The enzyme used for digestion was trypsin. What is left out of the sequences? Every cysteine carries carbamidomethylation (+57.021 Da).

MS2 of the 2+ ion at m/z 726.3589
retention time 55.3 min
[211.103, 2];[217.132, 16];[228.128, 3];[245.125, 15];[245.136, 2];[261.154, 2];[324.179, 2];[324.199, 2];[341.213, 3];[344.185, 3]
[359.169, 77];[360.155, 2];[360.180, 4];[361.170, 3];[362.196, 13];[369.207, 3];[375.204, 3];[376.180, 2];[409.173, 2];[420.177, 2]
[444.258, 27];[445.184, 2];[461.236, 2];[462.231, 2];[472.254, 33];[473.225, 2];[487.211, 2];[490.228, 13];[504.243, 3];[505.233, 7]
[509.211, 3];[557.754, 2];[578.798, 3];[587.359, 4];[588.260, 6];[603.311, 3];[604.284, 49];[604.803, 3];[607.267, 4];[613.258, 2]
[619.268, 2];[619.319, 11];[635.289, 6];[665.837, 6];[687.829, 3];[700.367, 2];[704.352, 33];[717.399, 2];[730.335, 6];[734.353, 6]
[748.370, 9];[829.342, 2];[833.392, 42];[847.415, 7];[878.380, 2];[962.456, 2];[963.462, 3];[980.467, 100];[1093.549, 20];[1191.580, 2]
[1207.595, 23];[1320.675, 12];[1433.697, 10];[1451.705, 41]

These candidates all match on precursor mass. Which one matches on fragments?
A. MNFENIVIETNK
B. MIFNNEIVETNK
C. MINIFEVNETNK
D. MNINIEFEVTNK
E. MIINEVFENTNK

Answer: C (MINIFEVNETNK).

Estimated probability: 99%
Assignments: b2+ = 245.136, y2+ = 261.154, b3+ = 359.169, y3+ = 362.196, b4+ = 472.254, internal FEVN = 490.228, internal NIFE = 504.243, y5-NH3+ = 588.260, b5+ = 619.319, y6+ = 704.352, b6+ = 748.370, y7+ = 833.392, y8-H2O+ = 962.456, y8+ = 980.467, y9+ = 1093.549, b10+ = 1191.580, y10+ = 1207.595, y11+ = 1320.675, parent+ = 1451.705